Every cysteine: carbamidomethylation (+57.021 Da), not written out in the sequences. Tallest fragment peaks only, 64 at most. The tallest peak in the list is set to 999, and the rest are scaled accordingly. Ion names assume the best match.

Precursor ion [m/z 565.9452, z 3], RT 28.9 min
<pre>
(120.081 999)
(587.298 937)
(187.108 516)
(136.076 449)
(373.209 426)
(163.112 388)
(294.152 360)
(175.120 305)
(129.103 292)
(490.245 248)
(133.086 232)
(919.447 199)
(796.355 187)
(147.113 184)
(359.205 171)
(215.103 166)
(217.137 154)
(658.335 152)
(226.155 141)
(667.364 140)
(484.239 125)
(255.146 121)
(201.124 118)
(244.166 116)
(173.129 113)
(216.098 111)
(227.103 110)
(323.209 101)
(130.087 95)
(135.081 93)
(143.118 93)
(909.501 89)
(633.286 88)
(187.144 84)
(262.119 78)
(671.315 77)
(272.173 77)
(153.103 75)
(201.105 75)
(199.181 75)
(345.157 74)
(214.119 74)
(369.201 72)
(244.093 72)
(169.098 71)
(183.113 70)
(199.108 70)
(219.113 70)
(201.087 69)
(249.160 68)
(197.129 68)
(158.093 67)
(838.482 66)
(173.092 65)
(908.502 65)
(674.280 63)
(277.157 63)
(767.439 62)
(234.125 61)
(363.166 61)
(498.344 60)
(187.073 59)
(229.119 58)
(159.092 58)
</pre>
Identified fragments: 175.120 [y1 +R] | 272.173 [y2 +P] | 359.205 [y3 +S] | 490.245 [y4 +M] | 587.298 [y5 +P] | 294.152 [y5++] | 658.335 [y6 +A] | 919.447 [y9 +GGF] | 215.103 [b2 +DV] | 158.093 [y1-NH3] | 255.146 [y2-NH3] | 187.108 [a2] | 169.098 [int. AP] | 173.129 [int. VT-CO] | 183.113 [int. VT-H2O] | 201.124 [int. VT] | 214.119 [int. VGG] | 216.098 [int. TN] | 219.113 [int. FA] | 234.125 [int. NF-CO] | 262.119 [int. NF] | 345.157 [int. TNF-H2O] | 363.166 [int. TNF] | 120.081 [immonium F]
Best candidate: DVTNFTVGGFAPMSPR
Match confidence: firm
PTMs: none | Calculated mass: 1694.8086 Da | Backbone bonds with an ion: 8 of 15 | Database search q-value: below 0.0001 | From protein: Transcription elongation factor SPT5 (SUPT5H, O00267) | Position in protein: 653-668 | Observed mass: 1694.814 Da | Residues whose order the peaks leave open: D1-V2, T3-V7, G8-F10

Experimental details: The sample is from Homo sapiens. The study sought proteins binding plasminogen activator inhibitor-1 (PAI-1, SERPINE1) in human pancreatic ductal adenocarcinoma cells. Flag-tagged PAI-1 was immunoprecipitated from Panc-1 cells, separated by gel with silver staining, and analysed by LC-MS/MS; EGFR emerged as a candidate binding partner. Conditions of this sample: strain: Panc-1; material: pancreatic ductal adenocarcinoma cells; treatment: pull-down with bait Flag-PAI-1; extract: anti-Flag immunoprecipitate. Peptides were produced with trypsin as the protease. Instrument = Q Exactive Plus; fragmentation = HCD.